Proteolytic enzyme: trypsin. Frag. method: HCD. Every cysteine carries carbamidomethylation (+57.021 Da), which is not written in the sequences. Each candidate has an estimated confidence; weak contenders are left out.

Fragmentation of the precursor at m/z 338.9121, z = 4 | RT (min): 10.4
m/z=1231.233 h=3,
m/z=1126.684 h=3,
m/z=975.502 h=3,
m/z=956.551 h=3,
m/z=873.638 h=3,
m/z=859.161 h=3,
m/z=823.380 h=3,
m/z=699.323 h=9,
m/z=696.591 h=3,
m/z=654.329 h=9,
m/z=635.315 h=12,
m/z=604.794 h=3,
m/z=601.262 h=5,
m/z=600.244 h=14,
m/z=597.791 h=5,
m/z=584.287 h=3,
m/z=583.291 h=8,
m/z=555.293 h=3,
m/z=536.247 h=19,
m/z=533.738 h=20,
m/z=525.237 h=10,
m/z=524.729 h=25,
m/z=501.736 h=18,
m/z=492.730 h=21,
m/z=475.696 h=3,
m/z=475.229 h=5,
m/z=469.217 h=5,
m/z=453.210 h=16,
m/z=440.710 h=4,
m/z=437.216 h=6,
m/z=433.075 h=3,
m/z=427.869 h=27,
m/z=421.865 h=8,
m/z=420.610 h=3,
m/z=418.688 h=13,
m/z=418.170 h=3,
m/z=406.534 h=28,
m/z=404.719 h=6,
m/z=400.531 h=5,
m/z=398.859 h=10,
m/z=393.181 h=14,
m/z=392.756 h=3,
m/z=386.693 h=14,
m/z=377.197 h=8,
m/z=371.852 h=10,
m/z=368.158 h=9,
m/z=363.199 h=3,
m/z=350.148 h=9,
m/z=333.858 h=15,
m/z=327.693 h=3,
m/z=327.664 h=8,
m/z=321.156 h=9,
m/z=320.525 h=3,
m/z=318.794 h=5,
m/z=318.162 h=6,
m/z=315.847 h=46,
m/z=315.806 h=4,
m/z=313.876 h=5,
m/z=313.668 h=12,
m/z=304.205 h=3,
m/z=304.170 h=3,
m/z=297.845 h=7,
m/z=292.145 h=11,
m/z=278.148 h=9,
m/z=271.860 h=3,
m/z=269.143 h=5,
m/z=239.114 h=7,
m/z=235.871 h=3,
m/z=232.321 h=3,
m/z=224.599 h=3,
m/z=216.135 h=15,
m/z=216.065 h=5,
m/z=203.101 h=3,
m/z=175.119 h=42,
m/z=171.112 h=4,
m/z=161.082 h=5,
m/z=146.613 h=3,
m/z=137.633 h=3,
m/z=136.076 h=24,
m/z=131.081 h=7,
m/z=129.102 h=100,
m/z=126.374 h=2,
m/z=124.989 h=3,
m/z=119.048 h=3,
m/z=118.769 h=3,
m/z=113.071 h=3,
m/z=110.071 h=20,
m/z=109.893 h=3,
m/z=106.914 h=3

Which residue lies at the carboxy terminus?
R = arginine.

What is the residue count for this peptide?
Its length is 11 residues.

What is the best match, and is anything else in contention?
ASKETHVM(ox)DYR, almost certain, 99%

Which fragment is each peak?
175.119 -> y1, 427.869 -> y10^3, 524.729 -> y8-18^2, 136.076 -> Imm-Y, 533.738 -> y8^2, 110.071 -> Imm-H, 536.247 -> y4-64, 501.736 -> y8-64^2, 453.210 -> y3, 386.693 -> y6-64^2, 600.244 -> y4, 418.688 -> y6^2, 635.315 -> y5-64, 398.859 -> y9^3, 368.158 -> ETH internal, 321.156 -> y2-17, 654.329 -> b6, 699.323 -> y5, 350.148 -> ETH-18 internal, 327.664 -> b6^2, 377.197 -> b7^2, 131.081 -> a2, 437.216 -> y7-64^2, 161.082 -> y2-17^2, 469.217 -> y7^2, 597.791 -> y9^2

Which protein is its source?
Proteasome activator complex subunit 2 (PSME2, Q9UL46), residues 178 to 188.

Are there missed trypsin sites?
Missed after K3; count 1.

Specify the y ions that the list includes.
y1, y3, y4, y5, y6, y7, y8, y9 and y10.

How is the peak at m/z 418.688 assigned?
m/z 418.688 represents y6^2, namely the last 6 residues (HVMDYR), charge 2+.